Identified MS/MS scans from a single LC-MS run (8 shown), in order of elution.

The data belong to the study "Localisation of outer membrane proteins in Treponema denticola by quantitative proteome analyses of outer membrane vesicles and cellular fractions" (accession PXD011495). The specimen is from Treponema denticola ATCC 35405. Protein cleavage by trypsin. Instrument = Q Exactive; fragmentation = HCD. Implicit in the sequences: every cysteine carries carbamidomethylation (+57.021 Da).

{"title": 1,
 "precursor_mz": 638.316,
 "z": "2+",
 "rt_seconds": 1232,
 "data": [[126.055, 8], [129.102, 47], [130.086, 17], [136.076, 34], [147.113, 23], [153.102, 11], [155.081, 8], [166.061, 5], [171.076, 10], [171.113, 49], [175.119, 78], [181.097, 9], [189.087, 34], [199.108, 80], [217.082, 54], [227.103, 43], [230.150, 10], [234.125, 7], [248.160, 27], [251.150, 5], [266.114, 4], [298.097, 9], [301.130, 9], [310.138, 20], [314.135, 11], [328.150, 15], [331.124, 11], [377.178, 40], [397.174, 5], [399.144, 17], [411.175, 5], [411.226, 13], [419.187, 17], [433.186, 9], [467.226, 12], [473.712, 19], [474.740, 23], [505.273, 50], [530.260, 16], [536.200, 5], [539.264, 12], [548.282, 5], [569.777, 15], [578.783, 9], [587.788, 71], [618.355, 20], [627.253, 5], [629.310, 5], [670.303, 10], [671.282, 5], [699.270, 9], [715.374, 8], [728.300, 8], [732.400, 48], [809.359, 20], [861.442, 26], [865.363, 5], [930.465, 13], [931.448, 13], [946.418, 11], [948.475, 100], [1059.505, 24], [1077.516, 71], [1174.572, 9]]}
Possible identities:
- TPESENIKSDR | very strong, 99%
Peak identities: y1+ (175.12), y3+ (377.18), y4+ (505.27), y5+ (618.36), y6+ (732.40), y7+ (861.44), y8+ (948.48), y8++ (474.74), y9+ (1077.52), y9++ (539.26), y10+ (1174.57), y10++ (587.79), b2+ (199.11), b3+ (328.15), y6-NH3+ (715.37), y8-H2O+ (930.47), y8-NH3+ (931.45), y9-H2O+ (1059.51), y9-H2O++ (530.26), y10-H2O++ (578.78), b2-H2O+ (181.10), b3-H2O+ (310.14), b4-H2O+ (397.17), a2+ (171.11), precursor-H2O++ (629.31), int(PE) (227.10), int(PES) (314.14), int(SEN) (331.12), int(PESENI) (670.30)
Probably co-isolated: SEIHCTHYTK/2 at m/z 638.29, with y1+ (147.11), b2+ (217.08), y2+ (248.16), y3+ (411.23), b4+ (467.23), y4+ (548.28), b5+ (627.25), b6+ (728.30), y6+ (809.36), b7+ (865.36), y7+ (946.42)

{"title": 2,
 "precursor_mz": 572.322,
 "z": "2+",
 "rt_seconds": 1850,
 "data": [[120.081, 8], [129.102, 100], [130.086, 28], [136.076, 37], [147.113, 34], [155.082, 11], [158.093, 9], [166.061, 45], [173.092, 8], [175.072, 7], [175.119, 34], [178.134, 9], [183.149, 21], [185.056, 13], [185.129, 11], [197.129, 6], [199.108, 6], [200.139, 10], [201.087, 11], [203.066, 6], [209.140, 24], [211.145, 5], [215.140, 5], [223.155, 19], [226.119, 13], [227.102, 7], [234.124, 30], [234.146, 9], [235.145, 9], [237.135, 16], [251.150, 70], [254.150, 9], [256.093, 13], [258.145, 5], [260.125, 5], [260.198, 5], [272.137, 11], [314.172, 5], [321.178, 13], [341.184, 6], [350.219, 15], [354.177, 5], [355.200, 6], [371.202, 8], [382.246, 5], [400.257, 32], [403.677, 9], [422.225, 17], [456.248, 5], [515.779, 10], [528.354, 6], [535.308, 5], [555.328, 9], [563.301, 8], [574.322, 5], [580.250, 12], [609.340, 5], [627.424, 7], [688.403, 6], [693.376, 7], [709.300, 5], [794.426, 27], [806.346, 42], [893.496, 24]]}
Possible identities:
- IHVTGTITSSK | very strong, 99%
Peak identities: y1+ (147.11), y2+ (234.15), y3+ (321.18), y4+ (422.23), y5+ (535.31), y7+ (693.38), y8+ (794.43), y9+ (893.50), y10++ (515.78), b2+ (251.15), b3+ (350.22), b6+ (609.34), y1-H2O+ (129.10), y1-NH3+ (130.09), a2+ (223.16), int(VTG) (258.15), int(TGT) (260.13)

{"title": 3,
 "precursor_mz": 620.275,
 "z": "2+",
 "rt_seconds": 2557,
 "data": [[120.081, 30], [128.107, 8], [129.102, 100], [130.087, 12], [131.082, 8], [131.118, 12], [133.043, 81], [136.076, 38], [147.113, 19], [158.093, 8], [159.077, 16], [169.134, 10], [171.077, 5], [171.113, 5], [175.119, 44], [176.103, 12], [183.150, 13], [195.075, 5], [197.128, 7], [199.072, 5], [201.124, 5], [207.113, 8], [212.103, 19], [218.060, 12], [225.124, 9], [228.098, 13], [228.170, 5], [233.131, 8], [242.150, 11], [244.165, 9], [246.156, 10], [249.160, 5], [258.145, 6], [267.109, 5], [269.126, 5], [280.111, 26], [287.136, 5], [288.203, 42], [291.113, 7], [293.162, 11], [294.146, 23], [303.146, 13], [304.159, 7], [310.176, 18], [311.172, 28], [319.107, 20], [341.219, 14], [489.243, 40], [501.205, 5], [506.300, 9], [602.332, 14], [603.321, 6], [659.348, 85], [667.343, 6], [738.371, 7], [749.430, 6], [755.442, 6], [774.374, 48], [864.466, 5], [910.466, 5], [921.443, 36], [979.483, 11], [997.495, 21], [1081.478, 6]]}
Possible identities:
- TGCFDGLGQER | very strong, 99%
Peak identities: y1+ (175.12), y2+ (304.16), y4+ (489.24), y5+ (602.33), y6+ (659.35), y7+ (774.37), y8+ (921.44), y9+ (1081.48), b2+ (159.08), b3+ (319.11), y1-NH3+ (158.09), y2-NH3+ (287.14), a2+ (131.08), a3+ (291.11), imm(F) (120.08), imm(C(cam)) (133.04)

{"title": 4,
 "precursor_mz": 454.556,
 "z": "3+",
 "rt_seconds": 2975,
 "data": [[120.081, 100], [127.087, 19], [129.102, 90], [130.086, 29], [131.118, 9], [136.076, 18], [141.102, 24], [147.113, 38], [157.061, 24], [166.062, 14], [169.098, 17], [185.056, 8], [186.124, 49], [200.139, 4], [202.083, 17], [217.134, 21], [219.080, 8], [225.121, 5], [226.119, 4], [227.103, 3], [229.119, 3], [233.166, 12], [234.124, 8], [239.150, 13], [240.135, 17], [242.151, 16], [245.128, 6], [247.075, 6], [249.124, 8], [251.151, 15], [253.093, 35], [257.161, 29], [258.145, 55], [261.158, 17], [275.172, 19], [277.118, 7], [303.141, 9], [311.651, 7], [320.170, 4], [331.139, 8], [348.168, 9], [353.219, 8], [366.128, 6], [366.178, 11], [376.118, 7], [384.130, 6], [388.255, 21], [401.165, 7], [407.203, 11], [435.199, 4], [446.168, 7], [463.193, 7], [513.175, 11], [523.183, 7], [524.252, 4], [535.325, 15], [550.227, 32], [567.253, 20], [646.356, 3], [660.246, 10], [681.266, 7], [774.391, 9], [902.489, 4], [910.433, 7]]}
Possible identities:
- SNIHDMEFLQK | very strong, 99%
Peak identities: y1+ (147.11), y2+ (275.17), y3+ (388.26), y4+ (535.33), y7+ (910.43), y8++ (524.25), b2+ (202.08), b5+ (567.25), y1-H2O+ (129.10), y1-NH3+ (130.09), y2-H2O+ (257.16), y2-NH3+ (258.15), y5-H2O+ (646.36), b2-NH3+ (185.06), b4-NH3+ (435.20), b5-NH3+ (550.23), b6-NH3+ (681.27), int(IHD) (366.18), int(DME) (376.12), int(HDME) (513.18), int(DMEF) (523.18), imm(F) (120.08)

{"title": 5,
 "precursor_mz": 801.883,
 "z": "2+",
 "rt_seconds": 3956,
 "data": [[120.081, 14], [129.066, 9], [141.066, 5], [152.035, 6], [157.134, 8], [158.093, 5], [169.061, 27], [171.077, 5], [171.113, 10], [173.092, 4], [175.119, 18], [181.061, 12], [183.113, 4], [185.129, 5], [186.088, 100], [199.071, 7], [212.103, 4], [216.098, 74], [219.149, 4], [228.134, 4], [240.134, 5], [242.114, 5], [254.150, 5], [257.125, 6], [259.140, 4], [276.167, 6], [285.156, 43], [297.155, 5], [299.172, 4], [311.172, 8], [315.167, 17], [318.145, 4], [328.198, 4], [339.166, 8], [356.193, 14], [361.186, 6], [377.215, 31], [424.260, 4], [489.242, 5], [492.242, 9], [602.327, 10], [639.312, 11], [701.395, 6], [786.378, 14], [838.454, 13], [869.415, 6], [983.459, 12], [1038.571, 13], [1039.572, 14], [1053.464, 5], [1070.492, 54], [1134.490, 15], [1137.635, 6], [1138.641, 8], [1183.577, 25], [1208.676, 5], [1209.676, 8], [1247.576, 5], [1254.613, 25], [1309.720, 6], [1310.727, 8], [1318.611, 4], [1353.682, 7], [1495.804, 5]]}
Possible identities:
- GQVAISNM(+15.99)FFDTTR | very strong, 99%
Peak identities: y1+ (175.12), y2+ (276.17), y3+ (377.22), y4+ (492.24), y5+ (639.31), y6+ (786.38), y9+ (1134.49), y10+ (1247.58), y11+ (1318.61), b2+ (186.09), b3+ (285.16), b4+ (356.19), y2-NH3+ (259.14), y7-CH4SO+ (869.42), y8-CH4SO+ (983.46), y9-CH4SO+ (1070.49), y10-CH4SO+ (1183.58), y11-CH4SO+ (1254.61), y12-CH4SO+ (1353.68), b2-NH3+ (169.06), b4-NH3+ (339.17), a2+ (158.09), a4+ (328.20), int(AI-CO) (157.13), int(VA) (171.11), int(AI) (185.13), int(QV) (228.13), int(ISN-H2O) (297.16), int(QVA) (299.17), int(ISN) (315.17), imm(F) (120.08)

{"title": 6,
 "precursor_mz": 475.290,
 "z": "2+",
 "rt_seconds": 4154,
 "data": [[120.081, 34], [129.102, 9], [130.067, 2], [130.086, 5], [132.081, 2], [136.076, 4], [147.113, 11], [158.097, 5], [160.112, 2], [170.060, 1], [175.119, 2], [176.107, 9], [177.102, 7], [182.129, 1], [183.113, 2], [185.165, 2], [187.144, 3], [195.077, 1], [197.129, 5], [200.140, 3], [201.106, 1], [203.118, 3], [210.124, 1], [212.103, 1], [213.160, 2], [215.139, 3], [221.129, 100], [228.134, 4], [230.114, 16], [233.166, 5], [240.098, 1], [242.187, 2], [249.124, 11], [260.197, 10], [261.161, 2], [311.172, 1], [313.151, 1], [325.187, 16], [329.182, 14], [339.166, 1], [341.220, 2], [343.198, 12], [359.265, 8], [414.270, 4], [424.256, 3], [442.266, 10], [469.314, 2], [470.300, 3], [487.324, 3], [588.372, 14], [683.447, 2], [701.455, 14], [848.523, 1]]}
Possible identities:
- TFLTQVLK | very strong, 99%
Peak identities: y1+ (147.11), y2+ (260.20), y3+ (359.27), y4+ (487.32), y5+ (588.37), y6+ (701.46), y7+ (848.52), b2+ (249.12), y1-H2O+ (129.10), y1-NH3+ (130.09), y2-H2O+ (242.19), y4-H2O+ (469.31), y4-NH3+ (470.30), y6-H2O+ (683.45), a2+ (221.13), int(VL-CO) (185.17), int(LT-CO) (187.14), int(LT-H2O) (197.13), int(QV-CO) (200.14), int(TQ-H2O) (212.10), int(VL) (213.16), int(LT) (215.14), int(QV) (228.13), int(TQ) (230.11), int(FL-CO) (233.17), int(FL) (261.16), int(TQV-H2O) (311.17), int(LTQ-H2O) (325.19), int(TQV) (329.18), int(QVL) (341.22), int(LTQ) (343.20), int(LTQV) (442.27), imm(F) (120.08)

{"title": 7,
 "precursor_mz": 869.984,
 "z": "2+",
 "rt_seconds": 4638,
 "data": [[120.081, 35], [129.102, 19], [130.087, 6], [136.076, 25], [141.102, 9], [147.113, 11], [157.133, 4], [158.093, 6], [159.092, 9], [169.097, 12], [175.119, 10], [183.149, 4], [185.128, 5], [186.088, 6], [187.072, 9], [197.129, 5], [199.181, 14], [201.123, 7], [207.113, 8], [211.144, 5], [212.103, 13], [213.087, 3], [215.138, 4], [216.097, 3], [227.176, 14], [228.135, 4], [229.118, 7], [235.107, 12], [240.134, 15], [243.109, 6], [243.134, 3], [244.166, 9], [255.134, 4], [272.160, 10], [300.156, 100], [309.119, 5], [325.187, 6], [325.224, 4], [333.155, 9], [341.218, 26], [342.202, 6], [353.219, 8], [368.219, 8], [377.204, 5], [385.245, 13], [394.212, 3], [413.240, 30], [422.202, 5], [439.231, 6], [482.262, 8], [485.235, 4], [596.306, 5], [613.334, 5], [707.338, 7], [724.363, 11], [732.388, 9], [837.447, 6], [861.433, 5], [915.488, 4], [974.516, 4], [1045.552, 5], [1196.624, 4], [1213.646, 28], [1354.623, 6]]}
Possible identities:
- ADILIPAALENQITEK | very strong, 99%
Peak identities: y1+ (147.11), y3+ (377.20), y6+ (732.39), y7+ (861.43), y8+ (974.52), y9+ (1045.55), y11+ (1213.65), b2+ (187.07), b3+ (300.16), b4+ (413.24), y1-H2O+ (129.10), y1-NH3+ (130.09), y11-NH3+ (1196.62), a3+ (272.16), a4+ (385.25), int(PAA) (240.13), int(DIL) (342.20), int(IPAA) (353.22), int(PAALE) (482.26), int(LENQ) (485.24), int(PAALEN) (596.31)

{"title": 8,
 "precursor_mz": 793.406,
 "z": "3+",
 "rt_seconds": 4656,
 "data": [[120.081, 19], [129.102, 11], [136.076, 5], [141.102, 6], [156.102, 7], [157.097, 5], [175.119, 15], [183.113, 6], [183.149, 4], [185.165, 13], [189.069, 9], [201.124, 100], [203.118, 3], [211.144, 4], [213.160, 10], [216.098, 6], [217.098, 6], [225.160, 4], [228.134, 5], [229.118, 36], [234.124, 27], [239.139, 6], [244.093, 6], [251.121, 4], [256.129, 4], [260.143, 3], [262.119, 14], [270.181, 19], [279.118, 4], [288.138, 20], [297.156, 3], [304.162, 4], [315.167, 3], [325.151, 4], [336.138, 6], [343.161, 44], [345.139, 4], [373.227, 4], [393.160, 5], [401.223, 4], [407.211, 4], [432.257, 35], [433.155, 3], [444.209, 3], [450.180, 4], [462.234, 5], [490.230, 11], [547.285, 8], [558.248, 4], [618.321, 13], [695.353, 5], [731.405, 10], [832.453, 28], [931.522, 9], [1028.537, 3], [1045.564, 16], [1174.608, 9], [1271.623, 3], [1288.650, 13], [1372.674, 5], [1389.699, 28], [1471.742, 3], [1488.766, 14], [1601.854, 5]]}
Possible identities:
- DINFMGVIVTNENVTLADKER | very strong, 99%
Peak identities: y1+ (175.12), y2+ (304.16), y3+ (432.26), y4+ (547.29), y5+ (618.32), y6+ (731.41), y7+ (832.45), y8+ (931.52), y9+ (1045.56), y10+ (1174.61), y11+ (1288.65), y12+ (1389.70), y12++ (695.35), y13+ (1488.77), y14+ (1601.85), b2+ (229.12), b3+ (343.16), b4+ (490.23), y9-NH3+ (1028.54), y11-NH3+ (1271.62), y12-NH3+ (1372.67), y13-NH3+ (1471.74), b3-H2O+ (325.15), a2+ (201.12), a3+ (315.17), a4+ (462.23), int(GV-CO) (129.10), int(GV) (157.10), int(VI-CO) (185.17), int(MG) (189.07), int(VI) (213.16), int(TN) (216.10), int(IN) (228.13), int(NF-CO) (234.12), int(NE) (244.09), int(FM-CO) (251.12), int(NF) (262.12), int(GVI) (270.18), int(FM) (279.12), int(MGV) (288.14), int(FMG) (336.14), int(TNE) (345.14), int(NFM) (393.16), int(MGVI) (401.22), int(VTNE) (444.21), int(NFMG) (450.18), imm(F) (120.08)